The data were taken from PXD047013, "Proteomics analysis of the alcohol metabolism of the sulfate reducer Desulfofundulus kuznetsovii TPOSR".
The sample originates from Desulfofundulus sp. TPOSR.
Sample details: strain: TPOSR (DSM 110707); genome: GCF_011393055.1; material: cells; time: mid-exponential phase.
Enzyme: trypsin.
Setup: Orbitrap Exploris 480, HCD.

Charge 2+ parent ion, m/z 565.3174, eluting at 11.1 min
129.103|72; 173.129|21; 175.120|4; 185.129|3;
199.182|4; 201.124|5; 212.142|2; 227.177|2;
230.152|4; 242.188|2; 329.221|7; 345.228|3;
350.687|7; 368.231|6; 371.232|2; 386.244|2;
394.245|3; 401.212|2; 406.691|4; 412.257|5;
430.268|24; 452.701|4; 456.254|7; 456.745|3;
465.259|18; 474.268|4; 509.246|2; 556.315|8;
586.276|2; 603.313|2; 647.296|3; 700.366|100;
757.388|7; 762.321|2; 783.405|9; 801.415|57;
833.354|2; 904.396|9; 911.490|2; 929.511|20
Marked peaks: {"173.129": "a(2)", "175.120": "y(1)", "201.124": "b(2)", "212.142": "int(KT-H2O)", "230.152": "int(KT)", "242.188": "int(LK)", "329.221": "b(3)", "345.228": "y(3)", "350.687": "y(6)^2", "401.212": "y(7)^2", "412.257": "b(4)-H2O", "430.268": "b(4)", "456.745": "y(8)-NH3^2", "465.259": "y(8)^2", "474.268": "y(4)", "556.315": "precursor-H2O^2", "603.313": "y(5)", "700.366": "y(6)", "783.405": "y(7)-H2O", "801.415": "y(7)", "929.511": "y(8)"}
Best match: SLKTPEEVAR [0.99]
Elemental formula: C48H84N14O17
Calculated mass: 1128.6139 Da
Explained intensity: 69%
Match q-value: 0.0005
From protein: Small ribosomal subunit protein uS5 (rpsE, A0A1M6G9G6)
Location: 146-155